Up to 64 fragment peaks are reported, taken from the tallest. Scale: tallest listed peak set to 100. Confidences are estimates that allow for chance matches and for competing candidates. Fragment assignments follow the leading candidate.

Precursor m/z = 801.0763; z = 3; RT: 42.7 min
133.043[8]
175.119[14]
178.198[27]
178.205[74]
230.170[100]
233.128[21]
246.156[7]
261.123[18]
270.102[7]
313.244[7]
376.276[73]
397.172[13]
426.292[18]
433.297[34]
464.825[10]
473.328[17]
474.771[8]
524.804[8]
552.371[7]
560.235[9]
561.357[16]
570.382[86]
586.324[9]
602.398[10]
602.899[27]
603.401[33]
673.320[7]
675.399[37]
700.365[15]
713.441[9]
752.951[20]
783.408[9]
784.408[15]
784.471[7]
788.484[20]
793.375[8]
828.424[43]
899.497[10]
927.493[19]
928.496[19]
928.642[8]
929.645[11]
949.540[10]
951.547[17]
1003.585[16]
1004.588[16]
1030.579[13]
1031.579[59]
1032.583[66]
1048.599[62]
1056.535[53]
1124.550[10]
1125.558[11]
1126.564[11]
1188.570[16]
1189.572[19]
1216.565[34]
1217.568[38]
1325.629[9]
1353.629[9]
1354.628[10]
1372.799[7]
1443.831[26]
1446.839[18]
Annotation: none made
Interpretation: unidentified
Measured neutral mass: 2400.207 Da

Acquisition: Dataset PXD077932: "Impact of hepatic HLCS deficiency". The sample was sourced from Mus musculus. Recorded for this sample: run type: fraction series; material: liver; genotype: Hlcs floxed; time: 24 h fasted; tmt mix: eGFP-injected control and iCre-injected Hlcs liver knockout; fraction: 4. Proteins were cut into peptides with trypsin. Tandem mass spectra were obtained on Orbitrap Fusion Lumos by means of HCD fragmentation.